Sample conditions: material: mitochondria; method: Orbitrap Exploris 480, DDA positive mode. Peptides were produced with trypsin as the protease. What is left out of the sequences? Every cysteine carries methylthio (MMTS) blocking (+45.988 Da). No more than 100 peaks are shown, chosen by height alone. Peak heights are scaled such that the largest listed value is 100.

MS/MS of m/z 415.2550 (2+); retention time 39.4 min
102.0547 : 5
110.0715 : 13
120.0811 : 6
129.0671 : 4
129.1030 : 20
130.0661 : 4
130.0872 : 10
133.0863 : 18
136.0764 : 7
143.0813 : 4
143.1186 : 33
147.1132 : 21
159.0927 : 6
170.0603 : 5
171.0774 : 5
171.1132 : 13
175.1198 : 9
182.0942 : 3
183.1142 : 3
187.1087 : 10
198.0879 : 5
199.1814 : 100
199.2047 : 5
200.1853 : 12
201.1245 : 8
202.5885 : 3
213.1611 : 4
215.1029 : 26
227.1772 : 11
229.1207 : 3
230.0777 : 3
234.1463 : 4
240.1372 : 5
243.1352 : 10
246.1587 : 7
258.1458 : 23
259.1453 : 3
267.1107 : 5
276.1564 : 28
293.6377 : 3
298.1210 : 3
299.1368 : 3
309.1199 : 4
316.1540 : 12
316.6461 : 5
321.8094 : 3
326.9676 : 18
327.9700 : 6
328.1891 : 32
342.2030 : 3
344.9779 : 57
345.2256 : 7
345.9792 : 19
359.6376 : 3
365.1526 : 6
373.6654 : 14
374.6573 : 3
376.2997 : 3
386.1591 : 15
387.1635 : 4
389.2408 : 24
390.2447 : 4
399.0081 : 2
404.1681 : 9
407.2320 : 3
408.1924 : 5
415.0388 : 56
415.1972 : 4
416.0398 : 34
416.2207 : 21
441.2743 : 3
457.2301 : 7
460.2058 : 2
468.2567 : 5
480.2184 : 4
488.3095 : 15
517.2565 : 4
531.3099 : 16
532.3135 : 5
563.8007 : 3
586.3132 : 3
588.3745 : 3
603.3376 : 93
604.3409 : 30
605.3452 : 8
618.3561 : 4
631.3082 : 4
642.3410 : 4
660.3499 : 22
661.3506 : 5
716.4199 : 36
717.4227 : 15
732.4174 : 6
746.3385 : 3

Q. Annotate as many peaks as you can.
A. 147.1132 -> y1, 276.1564 -> y2, 389.2408 -> y3, 488.3095 -> y4, 603.3376 -> y5, 716.4199 -> y6, 227.1772 -> b2, 342.2030 -> b3, 441.2743 -> b4, 129.1030 -> y1-H2O, 130.0872 -> y1-NH3, 258.1458 -> y2-H2O, 586.3132 -> y5-NH3, 199.1814 -> a2, 328.1891 -> IDV internal, 457.2301 -> DVLE internal, 102.0547 -> imm. E, 200.1853 -> a2 iso1, 390.2447 -> y3 iso1, 604.3409 -> y5 iso1, 605.3452 -> y5 iso2, 717.4227 -> y6 iso1

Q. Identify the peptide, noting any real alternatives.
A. LIDVLEK
Estimated confidence: 99%

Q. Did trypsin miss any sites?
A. No, none.